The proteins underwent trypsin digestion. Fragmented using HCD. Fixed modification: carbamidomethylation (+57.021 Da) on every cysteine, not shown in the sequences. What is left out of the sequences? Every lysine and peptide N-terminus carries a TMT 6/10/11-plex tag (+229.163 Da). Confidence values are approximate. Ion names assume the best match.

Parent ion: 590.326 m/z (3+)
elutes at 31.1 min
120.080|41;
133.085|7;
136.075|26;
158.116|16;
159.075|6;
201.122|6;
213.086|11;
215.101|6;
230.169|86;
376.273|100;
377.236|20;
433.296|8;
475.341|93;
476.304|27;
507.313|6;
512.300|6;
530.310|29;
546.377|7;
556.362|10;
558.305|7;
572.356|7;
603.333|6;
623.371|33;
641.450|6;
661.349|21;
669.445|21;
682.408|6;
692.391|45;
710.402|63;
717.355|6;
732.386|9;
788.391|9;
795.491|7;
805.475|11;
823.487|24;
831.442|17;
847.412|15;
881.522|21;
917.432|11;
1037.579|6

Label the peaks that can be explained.
376.273 y1, 507.313 y2, 692.391 y4, 603.333 b3, 831.442 b5, 120.080 immonium F, 230.169 tag ion

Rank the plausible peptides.
EMLLDFVNAMK
Confidence in the match: high

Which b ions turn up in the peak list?
b3 and b5.

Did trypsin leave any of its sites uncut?
No missed sites.

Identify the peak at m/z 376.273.
Ion y1 is the peak at m/z 376.273: the last residue (K), charge 1+.